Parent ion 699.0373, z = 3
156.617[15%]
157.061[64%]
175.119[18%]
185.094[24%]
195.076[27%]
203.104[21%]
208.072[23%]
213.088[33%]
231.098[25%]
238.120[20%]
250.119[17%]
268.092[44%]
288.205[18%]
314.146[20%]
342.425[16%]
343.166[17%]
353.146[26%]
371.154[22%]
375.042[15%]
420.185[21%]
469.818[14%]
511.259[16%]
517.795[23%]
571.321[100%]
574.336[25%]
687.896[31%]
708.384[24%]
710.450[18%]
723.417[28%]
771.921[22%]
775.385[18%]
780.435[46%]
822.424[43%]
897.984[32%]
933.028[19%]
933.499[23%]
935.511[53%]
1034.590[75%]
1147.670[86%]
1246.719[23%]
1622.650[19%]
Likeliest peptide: ETASFNAQVIVLNHPGEIR, probability 99%
PTMs: none
Monoisotopic mass: 2094.0858 Da
Precursor error: +2.0 ppm
Share of listed intensity explained: 60%
Bonds covered: 13 of 18
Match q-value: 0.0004
Taxon: Hypsibius exemplaris
Residues whose order the peaks leave open: E1-T2, A3-F5, P15-E17
Peak identities: 175.119 y1; 203.104 a2; 213.088 b2-H2O; 231.098 b2; 288.205 y2; 314.146 internal-NAQ; 371.154 b4-H2O; 517.795 y9(2+); 571.321 y5; 574.336 y10(2+); 687.896 y12(2+); 708.384 y6; 723.417 y13(2+); 771.921 y14-NH3(2+); 780.435 y14(2+); 822.424 y7; 935.511 y8; 1034.590 y9; 1147.670 y10; 1246.719 y11

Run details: The study's record names Ramazzottius varieornatus and Hypsibius exemplaris. Conditions of this sample: material: storage cells; treatment: starved 48 h. The proteins underwent trypsin digestion. The instrument in this experiment was Orbitrap Exploris 480; ions were fragmented by HCD.